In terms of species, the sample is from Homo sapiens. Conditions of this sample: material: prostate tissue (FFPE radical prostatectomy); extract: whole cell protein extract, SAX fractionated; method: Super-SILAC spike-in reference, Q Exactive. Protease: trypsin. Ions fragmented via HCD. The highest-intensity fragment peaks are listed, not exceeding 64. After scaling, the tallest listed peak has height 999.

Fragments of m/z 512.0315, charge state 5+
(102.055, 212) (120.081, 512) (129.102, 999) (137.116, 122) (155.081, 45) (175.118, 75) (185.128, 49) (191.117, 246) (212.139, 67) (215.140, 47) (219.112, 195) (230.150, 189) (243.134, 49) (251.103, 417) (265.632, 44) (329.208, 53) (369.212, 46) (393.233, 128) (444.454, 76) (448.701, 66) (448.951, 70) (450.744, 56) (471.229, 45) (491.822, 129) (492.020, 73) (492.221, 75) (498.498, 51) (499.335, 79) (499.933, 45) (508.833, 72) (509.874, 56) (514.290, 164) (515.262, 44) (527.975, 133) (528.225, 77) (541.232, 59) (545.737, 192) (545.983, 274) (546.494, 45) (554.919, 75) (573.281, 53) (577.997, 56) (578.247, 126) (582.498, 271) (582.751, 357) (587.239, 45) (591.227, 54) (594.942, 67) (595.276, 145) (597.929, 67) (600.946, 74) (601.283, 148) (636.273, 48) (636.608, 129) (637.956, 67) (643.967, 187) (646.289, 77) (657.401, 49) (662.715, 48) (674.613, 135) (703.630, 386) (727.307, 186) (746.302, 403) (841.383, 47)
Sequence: TKFASDDEHDEHDEN[Deamidated]GATGPVKR
Estimated probability: 99%
Modifications: deamidation on N15
Calculated mass: 2555.1161 Da
Error: +2.0 ppm
Matched intensity: 32%
Protein: Lupus La protein (SSB, P05455)
Position in protein: 362-384
Species: Homo sapiens
Neutral mass: 2555.121 Da
Explained peaks:
| m/z | ion |
|---|---|
| 175.118 | y1 |
| 499.335 | y4 |
| 657.401 | y6 |
| 329.208 | y6++ |
| 393.233 | y8++ |
| 450.744 | y9++ |
| 515.262 | y10++ |
| 554.919 | y15+++ |
| 597.929 | y16+++ |
| 636.273 | y17+++ |
| 674.613 | y18+++ |
| 703.630 | y19+++ |
| 727.307 | y20+++ |
| 491.822 | y22^5 |
| 230.150 | b2 |
| 509.874 | b13+++ |
| 591.227 | b15+++ |
| 212.139 | b2-H2O |
| 102.055 | imm E |
| 120.081 | imm F |
| 492.020 | y22^5 isotope |
| 492.221 | y22^5 2nd isotope |